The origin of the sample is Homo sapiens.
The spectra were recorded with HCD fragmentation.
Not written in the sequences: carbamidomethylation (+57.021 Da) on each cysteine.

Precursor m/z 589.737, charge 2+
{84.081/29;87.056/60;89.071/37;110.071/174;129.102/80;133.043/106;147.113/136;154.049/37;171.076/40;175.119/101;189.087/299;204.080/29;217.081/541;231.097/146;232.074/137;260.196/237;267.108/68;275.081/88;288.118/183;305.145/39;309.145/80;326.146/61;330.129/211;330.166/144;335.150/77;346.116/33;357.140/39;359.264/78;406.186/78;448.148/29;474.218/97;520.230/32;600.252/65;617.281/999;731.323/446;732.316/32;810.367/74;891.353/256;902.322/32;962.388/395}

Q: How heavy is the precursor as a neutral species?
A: 1177.459 Da = 2 × (m/z − 1.00728).

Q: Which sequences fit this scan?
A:
  SEACNPNACR (99%)

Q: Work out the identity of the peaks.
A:
- y5, 617.281
- b2, 217.081
- y6, 731.323
- y8, 962.388
- a2, 189.087
- y7, 891.353
- b3, 288.118
- internal-AC, 232.074
- imm(C(cam)), 133.043
- y1, 175.119
- internal-CN, 275.081
- y5^2+, 309.145
- y3, 406.186
- y2, 335.150
- y5-NH3, 600.252
- internal-NPN, 326.146
- imm(N), 87.056
- internal-ACN, 346.116
- y4, 520.230
- b4, 448.148
- internal-AC-CO, 204.080